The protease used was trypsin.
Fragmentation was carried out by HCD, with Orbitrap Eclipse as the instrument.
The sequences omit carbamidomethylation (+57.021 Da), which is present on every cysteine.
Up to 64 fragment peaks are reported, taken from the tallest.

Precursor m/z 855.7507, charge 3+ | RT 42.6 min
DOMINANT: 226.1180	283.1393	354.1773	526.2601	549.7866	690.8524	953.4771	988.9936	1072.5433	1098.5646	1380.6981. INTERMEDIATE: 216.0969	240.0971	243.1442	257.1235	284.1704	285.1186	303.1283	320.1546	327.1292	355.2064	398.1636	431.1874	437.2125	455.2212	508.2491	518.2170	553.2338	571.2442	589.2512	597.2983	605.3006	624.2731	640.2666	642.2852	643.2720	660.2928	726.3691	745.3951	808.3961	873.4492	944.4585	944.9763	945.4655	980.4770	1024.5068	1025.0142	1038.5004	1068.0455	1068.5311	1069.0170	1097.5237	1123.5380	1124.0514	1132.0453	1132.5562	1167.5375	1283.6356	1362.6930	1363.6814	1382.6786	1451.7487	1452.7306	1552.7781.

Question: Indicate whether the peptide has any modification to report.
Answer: Nope.

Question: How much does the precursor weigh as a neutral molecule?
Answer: The m/z less the proton mass (1.00728), all multiplied by 3, is 2564.230 Da.

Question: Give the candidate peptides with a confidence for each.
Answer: SSQQSAAPQQTAPGQPQQGSFVAHK (high)

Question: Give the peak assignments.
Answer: y13 = 1380.70, y10 = 1098.56, y18(2+) = 953.48, y13(2+) = 690.85, y10(2+) = 549.79, int. PQQ = 354.18, int. PGQ = 283.14, y19(2+) = 988.99, int. PQ = 226.12, int. PQQTA = 526.26, int. PGQPQ = 508.25, y14 = 1451.75, b7 = 660.29, y7 = 745.40, y18-17(2+) = 944.98, b4 = 431.19, y21(2+) = 1068.05, y15 = 1552.78, int. QQ = 257.12, b7-18 = 642.29, int. PQQT = 455.22, y22(2+) iso1 = 1132.56, y20(2+) iso1 = 1025.01, b12-18 = 1167.54, b6 = 589.25, int. SQ = 216.10, b5 = 518.22, y14(2+) = 726.37, y13-17 = 1363.68, y3 = 355.21, y8 = 873.45, b3-18 = 285.12, y18-18(2+) = 944.46, y20(2+) = 1024.51, b6-18 = 571.24, y11-17(2+) = 605.30, b3 = 303.13, y12 = 1283.64, y2 = 284.17, y22-17(2+) = 1123.54, y13-18 = 1362.69, b7-17 = 643.27, y19-17(2+) = 980.48, y22(2+) = 1132.05

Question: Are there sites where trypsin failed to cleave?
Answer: Zero missed sites.

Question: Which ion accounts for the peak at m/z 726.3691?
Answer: m/z 726.3691 is y14(2+): the last 14 residues (APGQPQQGSFVAHK), charge 2+.